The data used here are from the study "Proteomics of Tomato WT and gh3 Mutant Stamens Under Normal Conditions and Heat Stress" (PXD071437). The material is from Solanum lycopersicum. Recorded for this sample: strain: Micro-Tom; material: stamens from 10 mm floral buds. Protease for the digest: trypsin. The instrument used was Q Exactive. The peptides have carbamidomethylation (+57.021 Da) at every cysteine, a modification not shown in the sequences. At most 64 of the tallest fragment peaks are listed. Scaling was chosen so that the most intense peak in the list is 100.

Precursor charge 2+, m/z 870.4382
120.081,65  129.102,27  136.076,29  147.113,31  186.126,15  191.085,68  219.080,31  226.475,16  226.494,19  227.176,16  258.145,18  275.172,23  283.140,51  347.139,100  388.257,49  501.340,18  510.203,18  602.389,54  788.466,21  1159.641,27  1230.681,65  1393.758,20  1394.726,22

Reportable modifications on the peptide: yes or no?
Yes, oxidation on M1.

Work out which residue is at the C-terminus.
K = lysine.

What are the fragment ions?
147.11,y1
275.17,y2
388.26,y3
501.34,y4
602.39,y5
788.47,y6
1159.64,y9
1230.68,y10
219.08,b2
347.14,b3
510.20,b4
129.10,y1-H2O
258.15,y2-NH3
283.14,b3-CH4SO
191.09,a2
227.18,LL internal
136.08,imm(Y)

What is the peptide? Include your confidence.
M(ox)AQYAEELWTLLQK (99%)

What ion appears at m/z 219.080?
You are looking at b2 at m/z 219.080, which corresponds to the first 2 residues (MA), charge 1+.

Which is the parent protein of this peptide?
Ferredoxin--NADP reductase, chloroplastic (LOC101261284, A0A3Q7F8X2), residues 299 to 312.

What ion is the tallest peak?
m/z 347.139 is labelled b3, which refers to the first 3 residues (MAQ), charge 1+.

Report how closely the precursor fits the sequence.
The calculated m/z comes out at 870.4373, for an error of +1.1 ppm.